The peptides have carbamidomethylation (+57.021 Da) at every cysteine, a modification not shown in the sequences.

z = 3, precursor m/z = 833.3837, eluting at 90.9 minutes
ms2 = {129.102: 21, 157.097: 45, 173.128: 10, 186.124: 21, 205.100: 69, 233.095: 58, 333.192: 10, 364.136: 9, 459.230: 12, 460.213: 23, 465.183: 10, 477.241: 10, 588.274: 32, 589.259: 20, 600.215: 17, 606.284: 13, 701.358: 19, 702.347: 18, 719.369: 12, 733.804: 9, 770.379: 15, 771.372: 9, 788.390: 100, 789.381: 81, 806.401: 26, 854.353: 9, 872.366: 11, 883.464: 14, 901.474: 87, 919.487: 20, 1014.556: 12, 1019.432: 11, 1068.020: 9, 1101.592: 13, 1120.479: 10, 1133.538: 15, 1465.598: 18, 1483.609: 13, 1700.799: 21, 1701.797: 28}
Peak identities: -
Candidate: no peptide assigned
Measured neutral mass: 2497.129 Da

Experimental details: This one is from Saccharomyces cerevisiae. The sample: material: recombinant full-length Sgo1 with condensin holo-complex; treatment: BS3 crosslinking; extract: gel band, GluC then trypsin digest. Proteins were cut into peptides with trypsin. MS instrument: Orbitrap Fusion Lumos.